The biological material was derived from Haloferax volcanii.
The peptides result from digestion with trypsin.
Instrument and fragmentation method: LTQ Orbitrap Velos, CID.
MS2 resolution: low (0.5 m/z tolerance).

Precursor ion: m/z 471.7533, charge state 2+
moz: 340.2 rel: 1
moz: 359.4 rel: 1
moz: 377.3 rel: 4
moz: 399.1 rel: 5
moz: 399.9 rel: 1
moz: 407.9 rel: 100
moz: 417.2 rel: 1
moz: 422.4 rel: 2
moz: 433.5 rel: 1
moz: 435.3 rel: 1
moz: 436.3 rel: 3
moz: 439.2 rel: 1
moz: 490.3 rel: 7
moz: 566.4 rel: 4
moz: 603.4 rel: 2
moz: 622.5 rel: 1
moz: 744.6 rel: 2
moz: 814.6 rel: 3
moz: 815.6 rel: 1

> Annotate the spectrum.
{"y3": 377.3, "y4": 490.3, "y7": 814.6, "y7++": 407.9, "b4": 340.2, "b6": 566.4, "b5-H2O": 435.3, "b5-NH3": 436.3, "y7 iso1": 815.6}

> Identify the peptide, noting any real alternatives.
1. GAPNLLSDR	0.99

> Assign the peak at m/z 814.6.
mz=814.6; ion=y7; description=the last 7 residues (PNLLSDR), charge 1+

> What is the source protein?
3,4-dihydroxy-2-butanone 4-phosphate synthase (ribB, A0A6C0USU2), residues 160 to 168.

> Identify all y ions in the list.
y3, y4 and y7.

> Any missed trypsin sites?
Missed sites: 0.